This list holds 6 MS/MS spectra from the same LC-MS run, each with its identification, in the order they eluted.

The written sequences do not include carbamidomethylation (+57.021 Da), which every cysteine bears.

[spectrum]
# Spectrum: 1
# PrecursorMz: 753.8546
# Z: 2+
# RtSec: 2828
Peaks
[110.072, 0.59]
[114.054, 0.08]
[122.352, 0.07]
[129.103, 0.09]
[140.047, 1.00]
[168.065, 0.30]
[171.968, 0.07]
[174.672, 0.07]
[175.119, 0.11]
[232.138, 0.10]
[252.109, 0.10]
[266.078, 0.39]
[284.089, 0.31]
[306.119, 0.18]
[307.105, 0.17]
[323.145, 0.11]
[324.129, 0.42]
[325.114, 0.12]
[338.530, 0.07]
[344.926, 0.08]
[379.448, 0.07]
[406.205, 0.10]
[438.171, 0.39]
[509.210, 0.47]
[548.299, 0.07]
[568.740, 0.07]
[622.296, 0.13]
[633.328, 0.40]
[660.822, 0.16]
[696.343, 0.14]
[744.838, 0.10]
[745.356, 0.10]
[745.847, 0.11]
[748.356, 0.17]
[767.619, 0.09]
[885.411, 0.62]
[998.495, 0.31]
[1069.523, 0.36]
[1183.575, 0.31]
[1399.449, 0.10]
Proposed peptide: DAHNALHDVQSSGR
Certainty: 99%
Close rivals: -
Mass error: -1.6 ppm | Neutral mass: 1505.695 Da
Fragment annotation: y(1) 175.119; y(2) 232.138; y(4) 406.205; y(6) 633.328; y(7) 748.356; y(8) 885.411; y(9) 998.495; y(10) 1069.523; y(11) 1183.575; y(12)^2+ 660.822; y(13)^2+ 696.343; b(3) 324.129; b(4) 438.171; b(5) 509.210; b(6) 622.296; b(3)-H2O 306.119; precursor-H2O^2+ 744.838; precursor-NH3^2+ 745.356; int(HN) 252.109; int(AHN) 323.145; imm(H) 110.072

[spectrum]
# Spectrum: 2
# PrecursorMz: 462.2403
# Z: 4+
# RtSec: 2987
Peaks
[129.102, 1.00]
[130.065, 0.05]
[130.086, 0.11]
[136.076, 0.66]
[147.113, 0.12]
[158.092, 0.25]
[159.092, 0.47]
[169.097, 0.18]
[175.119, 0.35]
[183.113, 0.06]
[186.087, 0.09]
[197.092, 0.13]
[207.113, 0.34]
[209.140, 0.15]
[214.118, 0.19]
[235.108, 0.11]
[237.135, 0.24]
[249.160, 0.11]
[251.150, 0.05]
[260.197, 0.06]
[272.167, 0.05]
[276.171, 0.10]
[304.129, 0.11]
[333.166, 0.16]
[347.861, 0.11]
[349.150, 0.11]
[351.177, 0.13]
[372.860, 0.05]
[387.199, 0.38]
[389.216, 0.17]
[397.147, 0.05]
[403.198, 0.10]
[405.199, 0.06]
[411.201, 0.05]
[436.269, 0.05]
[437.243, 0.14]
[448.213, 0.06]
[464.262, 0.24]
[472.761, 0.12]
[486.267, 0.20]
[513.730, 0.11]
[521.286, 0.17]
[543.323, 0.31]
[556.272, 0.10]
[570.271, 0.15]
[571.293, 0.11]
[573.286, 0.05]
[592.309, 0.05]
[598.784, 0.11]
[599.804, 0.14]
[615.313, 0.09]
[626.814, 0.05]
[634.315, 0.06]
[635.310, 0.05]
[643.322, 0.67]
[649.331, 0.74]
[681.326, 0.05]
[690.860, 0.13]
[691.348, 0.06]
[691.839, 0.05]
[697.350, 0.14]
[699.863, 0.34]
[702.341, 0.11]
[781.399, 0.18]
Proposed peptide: VNAYLSGHDHNLQHLK
Certainty: 99%
Close rivals: -
Mass error: +2.1 ppm | Neutral mass: 1844.932 Da
Fragment annotation: y(1) 147.113; y(2) 260.197; y(9)^2+ 571.293; y(10)^2+ 599.804; y(11)^2+ 643.322; y(12)^2+ 699.863; y(13)^2+ 781.399; b(2) 214.118; b(4) 448.213; y(1)-H2O 129.102; y(1)-NH3 130.086; y(11)-H2O^2+ 634.315; y(12)-H2O^2+ 690.860; y(12)-NH3^2+ 691.348; b(2)-NH3 197.092; int(NAY) 349.150; int(SGHD) 397.147; imm(Y) 136.076

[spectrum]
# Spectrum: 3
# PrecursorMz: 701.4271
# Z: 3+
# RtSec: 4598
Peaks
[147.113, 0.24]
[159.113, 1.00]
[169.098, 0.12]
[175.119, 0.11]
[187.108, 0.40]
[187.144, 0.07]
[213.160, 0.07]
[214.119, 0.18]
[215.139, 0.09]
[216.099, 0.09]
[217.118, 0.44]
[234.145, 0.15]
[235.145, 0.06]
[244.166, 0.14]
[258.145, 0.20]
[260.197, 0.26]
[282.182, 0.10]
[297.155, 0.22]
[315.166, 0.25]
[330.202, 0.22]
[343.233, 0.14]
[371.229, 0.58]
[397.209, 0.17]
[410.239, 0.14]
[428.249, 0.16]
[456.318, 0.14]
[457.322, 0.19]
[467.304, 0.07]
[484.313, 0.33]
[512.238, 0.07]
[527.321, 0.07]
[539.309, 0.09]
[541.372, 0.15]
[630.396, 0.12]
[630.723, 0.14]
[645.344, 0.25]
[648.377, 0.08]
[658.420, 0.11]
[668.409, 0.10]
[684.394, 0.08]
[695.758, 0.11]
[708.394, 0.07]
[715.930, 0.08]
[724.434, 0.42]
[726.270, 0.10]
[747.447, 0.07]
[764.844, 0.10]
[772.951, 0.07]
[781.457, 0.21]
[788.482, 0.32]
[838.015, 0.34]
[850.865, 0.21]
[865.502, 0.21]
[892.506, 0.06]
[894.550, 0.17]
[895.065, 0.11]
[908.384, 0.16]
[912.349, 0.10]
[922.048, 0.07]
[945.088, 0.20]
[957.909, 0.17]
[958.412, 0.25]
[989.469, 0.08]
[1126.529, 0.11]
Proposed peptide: VNTLVKPRPPSATSIPAILK
Certainty: 90%
Close rivals: -
Mass error: -1.3 ppm | Neutral mass: 2101.259 Da
Fragment annotation: y(1) 147.113; y(2) 260.197; y(3)^2+ 187.144; y(5) 541.372; y(14)^2+ 724.434; y(15)^2+ 788.482; y(16)^2+ 838.015; y(17)^2+ 894.550; y(18)^2+ 945.088; y(19)^3+ 668.409; b(2) 214.119; b(3) 315.166; b(4) 428.249; b(5) 527.321; b(15)^2+ 781.457; b(17)^2+ 865.502; b(18)^2+ 922.048; b(3)-H2O 297.155; b(4)-H2O 410.239; b(15)-NH3^2+ 772.951; precursor-NH3^3+ 695.758; int(IPA) 282.182

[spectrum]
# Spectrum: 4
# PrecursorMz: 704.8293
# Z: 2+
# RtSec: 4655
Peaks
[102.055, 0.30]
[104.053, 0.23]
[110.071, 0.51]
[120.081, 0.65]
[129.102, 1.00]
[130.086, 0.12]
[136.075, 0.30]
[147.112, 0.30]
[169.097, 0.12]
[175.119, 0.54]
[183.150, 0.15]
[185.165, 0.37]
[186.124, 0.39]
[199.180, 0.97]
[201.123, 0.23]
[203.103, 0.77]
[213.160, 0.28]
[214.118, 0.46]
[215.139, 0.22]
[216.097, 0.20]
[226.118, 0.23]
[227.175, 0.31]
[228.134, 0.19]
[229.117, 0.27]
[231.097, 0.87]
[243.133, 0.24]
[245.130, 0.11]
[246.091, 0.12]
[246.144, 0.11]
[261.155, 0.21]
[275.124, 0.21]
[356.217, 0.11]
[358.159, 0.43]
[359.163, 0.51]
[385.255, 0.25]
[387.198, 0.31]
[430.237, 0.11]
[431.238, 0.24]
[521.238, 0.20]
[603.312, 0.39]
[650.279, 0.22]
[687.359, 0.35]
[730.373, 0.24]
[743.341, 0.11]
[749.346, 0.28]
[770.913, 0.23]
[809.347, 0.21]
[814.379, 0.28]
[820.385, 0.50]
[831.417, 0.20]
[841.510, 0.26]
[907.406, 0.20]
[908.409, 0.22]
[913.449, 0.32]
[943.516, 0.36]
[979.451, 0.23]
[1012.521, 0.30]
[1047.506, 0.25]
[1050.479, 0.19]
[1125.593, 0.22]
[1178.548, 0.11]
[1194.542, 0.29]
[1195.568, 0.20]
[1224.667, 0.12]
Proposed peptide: TEMNLAVEMENK
Certainty: 99%
Close rivals: -
Mass error: +4.7 ppm | Neutral mass: 1407.644 Da
Fragment annotation: y(1) 147.112; y(2) 261.155; y(4) 521.238; y(5) 650.279; y(6) 749.346; y(7) 820.385; y(9) 1047.506; y(10) 1178.548; b(2) 231.097; y(1)-H2O 129.102; y(1)-NH3 130.086; a(2) 203.103; imm(E) 102.055; imm(M) 104.053
Likely interfering peptide: LIEVLKTKQDLTTEDIPR (3+), giving y(1) 175.119; b(2) 227.175; b(3) 356.217; y(3) 385.255; y(6) 730.373; y(7) 831.417

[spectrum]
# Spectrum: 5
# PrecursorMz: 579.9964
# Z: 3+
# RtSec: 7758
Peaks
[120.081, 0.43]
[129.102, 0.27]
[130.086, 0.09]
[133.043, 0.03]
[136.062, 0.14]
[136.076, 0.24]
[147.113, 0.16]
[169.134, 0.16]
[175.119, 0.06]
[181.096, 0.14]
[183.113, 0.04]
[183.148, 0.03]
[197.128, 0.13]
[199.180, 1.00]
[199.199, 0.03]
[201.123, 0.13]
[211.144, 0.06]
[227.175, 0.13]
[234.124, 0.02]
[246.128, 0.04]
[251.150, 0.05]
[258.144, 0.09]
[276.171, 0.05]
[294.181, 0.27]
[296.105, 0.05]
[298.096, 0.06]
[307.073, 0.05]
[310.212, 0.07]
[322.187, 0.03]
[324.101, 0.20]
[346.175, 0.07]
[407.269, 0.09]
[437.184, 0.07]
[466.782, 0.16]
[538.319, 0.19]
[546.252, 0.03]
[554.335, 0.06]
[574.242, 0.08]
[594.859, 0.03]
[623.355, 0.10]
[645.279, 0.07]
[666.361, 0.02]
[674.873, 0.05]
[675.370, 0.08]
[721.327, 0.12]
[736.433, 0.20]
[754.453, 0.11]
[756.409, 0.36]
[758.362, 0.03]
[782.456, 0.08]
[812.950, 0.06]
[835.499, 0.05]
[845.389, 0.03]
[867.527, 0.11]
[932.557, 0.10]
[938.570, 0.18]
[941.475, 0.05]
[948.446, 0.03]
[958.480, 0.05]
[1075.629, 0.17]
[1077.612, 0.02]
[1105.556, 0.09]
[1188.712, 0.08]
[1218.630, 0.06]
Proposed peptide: LIYCIHALSLFLFK
Certainty: 99%
Close rivals: -
Mass error: -0.8 ppm | Neutral mass: 1736.967 Da
Fragment annotation: y(1) 147.113; y(2) 294.181; y(3) 407.269; y(4) 554.335; y(6) 754.453; y(7) 867.527; y(8) 938.570; y(9) 1075.629; y(9)^2+ 538.319; y(10) 1188.712; y(10)^2+ 594.859; y(11)^2+ 674.873; y(12)^2+ 756.409; y(13)^2+ 812.950; b(2) 227.175; b(11)^2+ 666.361; y(1)-H2O 129.102; y(1)-NH3 130.086; y(2)-H2O 276.171; y(6)-H2O 736.433; a(2) 199.180; int(LS-H2O) 183.113; int(LS) 201.123; int(IH) 251.150; int(YC-CO) 296.105; int(IHA) 322.187; int(YC) 324.101; int(IYC) 437.184; int(YCIH) 574.242; imm(F) 120.081; imm(C(cam)) 133.043; imm(Y) 136.076

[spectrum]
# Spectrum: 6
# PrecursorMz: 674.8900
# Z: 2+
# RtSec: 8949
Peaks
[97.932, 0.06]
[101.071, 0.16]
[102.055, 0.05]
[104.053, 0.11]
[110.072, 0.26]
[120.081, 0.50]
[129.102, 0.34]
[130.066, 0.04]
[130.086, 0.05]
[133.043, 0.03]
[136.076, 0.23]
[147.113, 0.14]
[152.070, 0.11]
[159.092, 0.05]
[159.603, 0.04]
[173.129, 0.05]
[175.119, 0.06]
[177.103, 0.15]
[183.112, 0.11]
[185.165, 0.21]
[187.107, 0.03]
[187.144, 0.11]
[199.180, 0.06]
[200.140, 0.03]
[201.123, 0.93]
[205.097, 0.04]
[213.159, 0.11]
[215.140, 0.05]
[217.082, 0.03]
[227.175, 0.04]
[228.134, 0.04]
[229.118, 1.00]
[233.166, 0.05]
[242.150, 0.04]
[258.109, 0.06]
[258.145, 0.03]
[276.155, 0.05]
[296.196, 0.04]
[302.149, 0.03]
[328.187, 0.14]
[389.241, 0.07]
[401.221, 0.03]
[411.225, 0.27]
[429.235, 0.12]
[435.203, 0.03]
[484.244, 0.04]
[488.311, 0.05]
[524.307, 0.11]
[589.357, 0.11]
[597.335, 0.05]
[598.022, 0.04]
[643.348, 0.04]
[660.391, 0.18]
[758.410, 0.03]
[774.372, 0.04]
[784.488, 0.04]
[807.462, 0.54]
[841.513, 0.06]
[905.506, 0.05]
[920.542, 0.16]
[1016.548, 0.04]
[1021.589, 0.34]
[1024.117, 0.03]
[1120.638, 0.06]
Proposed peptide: DLVTIFATVIEK
Certainty: 99%
Close rivals: -
Mass error: +0.4 ppm | Neutral mass: 1347.765 Da
Fragment annotation: y(1) 147.113; y(2) 276.155; y(3) 389.241; y(4) 488.311; y(5) 589.357; y(6) 660.391; y(7) 807.462; y(8) 920.542; y(9) 1021.589; b(2) 229.118; b(3) 328.187; b(4) 429.235; y(1)-H2O 129.102; y(1)-NH3 130.086; y(2)-H2O 258.145; b(4)-H2O 411.225; b(5)-H2O 524.307; a(2) 201.123; int(LV-CO) 185.165; int(TI-CO) 187.144; int(LV) 213.159; int(TI) 215.140; imm(E) 102.055; imm(F) 120.081

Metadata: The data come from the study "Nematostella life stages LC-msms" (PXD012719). The origin of the sample is Nematostella vectensis. Digestion was done with trypsin. Fragmentation was carried out by HCD, with Q Exactive as the instrument.